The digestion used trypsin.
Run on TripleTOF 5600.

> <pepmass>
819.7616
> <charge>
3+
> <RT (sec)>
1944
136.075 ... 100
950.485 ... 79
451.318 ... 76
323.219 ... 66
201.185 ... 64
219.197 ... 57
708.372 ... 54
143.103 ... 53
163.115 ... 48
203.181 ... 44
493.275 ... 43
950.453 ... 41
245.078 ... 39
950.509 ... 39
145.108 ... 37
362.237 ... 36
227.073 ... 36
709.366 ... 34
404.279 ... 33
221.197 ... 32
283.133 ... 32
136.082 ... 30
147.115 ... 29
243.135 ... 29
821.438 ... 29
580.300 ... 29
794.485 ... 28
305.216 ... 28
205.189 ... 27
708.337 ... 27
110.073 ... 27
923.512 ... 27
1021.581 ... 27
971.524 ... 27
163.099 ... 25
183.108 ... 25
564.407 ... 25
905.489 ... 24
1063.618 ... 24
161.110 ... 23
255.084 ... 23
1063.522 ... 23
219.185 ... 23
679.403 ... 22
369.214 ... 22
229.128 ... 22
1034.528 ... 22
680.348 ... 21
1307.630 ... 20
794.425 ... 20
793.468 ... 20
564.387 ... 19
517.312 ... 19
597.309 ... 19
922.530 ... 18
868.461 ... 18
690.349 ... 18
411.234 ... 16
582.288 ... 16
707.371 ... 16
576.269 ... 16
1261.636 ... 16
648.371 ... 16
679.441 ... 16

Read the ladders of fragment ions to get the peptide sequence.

With m/z 819.7616 and charge 3+, the precursor has a neutral mass of 2456.263 Da.

Here is the y series, read from the C-terminus and starting from water plus a proton (19.018):
y1 451.318: +432.300 = K(+304.21)
y2 564.407: +113.089 = L/I
y3 679.441: +115.034 = D
y5 922.530: +243.089 = a gap (could be D + Q, or E + N, or G + W, in either order)
y6 1021.581: +99.051 = V
From the end of the y ladder to the whole peptide (MH+): 1435.69 = a stretch of undetermined residues

From the N-terminus, the b series, with one proton (1.007) as its origin:
b1 362.237: +361.230 = G with the terminal +304.21
b2 493.275: +131.038 = M
b3 580.300: +87.025 = S
b4 708.372: +128.072 = Q
b5 821.438: +113.066 = L/I
b6 950.485: +129.047 = E
b 1307.630: +357.145 = a stretch of undetermined residues

Across the two ladders, b 1307.630 to the complement of y 1021.581: 129.07 = E

From these steps alone: (+304.21)-GMSQLE[357.145 Da]EV[243.089 Da]DLK(+304.21). Mass does not tell L from I, so L stands for either.

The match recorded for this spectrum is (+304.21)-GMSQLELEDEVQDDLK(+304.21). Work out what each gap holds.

- LED: calculated 357.154, observed 357.145
- QD: calculated 243.086, observed 243.089
Total: 2456.257 Da calculated, 2456.263 Da from the precursor.

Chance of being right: 99%
Peaks accounted for:
b1+: 362.24
y1+: 451.32
b2+: 493.28
y2+: 564.41
b3+: 580.30
y3+: 679.44
b4-H2O+: 690.35
b4+: 708.37
b5+: 821.44
y5-NH3+: 905.49
y5+: 922.53
b6+: 950.49
y6+: 1021.58
b9+: 1307.63